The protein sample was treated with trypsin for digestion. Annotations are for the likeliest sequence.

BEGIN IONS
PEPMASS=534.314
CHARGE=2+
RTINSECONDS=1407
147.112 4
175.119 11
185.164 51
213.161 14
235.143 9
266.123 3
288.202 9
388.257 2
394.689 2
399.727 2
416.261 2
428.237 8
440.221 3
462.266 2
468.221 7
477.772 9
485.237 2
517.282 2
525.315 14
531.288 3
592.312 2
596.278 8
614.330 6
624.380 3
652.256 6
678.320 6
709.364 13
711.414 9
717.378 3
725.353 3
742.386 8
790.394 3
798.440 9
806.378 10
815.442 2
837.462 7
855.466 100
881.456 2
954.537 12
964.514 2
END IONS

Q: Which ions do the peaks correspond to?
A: y8 = 855.47; a2 = 185.16; b2 = 213.16; y4 = 525.32; y9 = 954.54; y7 = 798.44; y6 = 711.41; y9(2+) = 477.77; y8(2+) = 428.24; y8-H2O = 837.46; y1 = 147.11; internal-HQ = 266.12; y5 = 624.38; y3 = 388.26; y7(2+) = 399.73

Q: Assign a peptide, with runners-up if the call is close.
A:
* LVGSSVHQLK 99%